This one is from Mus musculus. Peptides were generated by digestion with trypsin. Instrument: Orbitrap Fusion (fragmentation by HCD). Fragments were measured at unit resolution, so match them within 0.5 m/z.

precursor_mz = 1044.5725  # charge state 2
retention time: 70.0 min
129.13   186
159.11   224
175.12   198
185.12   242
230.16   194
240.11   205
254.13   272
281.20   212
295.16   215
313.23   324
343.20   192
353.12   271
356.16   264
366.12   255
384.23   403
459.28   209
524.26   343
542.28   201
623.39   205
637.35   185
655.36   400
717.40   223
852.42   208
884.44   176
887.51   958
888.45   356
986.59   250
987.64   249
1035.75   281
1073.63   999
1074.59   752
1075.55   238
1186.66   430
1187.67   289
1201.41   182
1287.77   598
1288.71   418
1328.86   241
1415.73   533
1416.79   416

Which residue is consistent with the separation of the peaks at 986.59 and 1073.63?
The two peaks differ by 87.04; this matches serine (S), residue mass 87.03.

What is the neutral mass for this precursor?
By the relation M = (m/z − 1.00728) × 2, M is 2087.130 Da.

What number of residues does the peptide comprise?
20 residues.

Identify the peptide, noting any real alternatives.
TAGTQTIQTISVGLQTEALR
Assignment confidence: firm

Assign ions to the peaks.
1073.63 [y10], 887.51 [y8], 1074.59 [y10 isotope], 1287.77 [y12], 1415.73 [y13], 1186.66 [y11], 1288.71 [y12 isotope], 1416.79 [y13 isotope], 655.36 [b7-H2O], 888.45 [y8 isotope], 313.23 [b4-H2O], 1187.67 [y11 isotope], 1035.75 [prec-H2O^2+], 986.59 [y9], 717.40 [y6], 459.28 [b5], 542.28 [b6-H2O], 175.12 [y1], 230.16 [b3], 884.44 [b9-H2O]

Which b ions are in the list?
b3 and b5.